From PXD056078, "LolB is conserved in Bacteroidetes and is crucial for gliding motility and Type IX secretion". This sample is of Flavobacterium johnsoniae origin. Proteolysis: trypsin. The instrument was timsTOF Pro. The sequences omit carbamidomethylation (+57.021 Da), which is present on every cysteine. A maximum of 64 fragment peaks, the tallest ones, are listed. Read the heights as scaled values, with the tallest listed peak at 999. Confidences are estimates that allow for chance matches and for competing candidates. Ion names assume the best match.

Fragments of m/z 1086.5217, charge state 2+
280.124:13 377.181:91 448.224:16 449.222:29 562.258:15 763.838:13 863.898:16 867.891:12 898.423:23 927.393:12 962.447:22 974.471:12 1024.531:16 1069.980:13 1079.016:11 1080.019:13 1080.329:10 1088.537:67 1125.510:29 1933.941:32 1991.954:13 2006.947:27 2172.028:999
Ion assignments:
  280.124 y_2 +NF
  377.181 y_3 +P
  448.224 y_4 +A
  562.258 y_5 +N
  962.447 y_8 +WDV
  1024.531 b_11
  898.423 b_17 2+
  2006.947 b_19 +PN
  2172.028 precursor
Peptide candidates: {"LGGPDNGGTRVWWDVNAPNF": "good, 90%"}
PTMs: none; Chemical formula: C98H138N28O29; Calculated monoisotopic mass: 2171.0185 Da; Precursor mass error: +4.8 ppm; Bonds covered: 7 of 19; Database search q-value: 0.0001; Taxon: Flavobacterium johnsoniae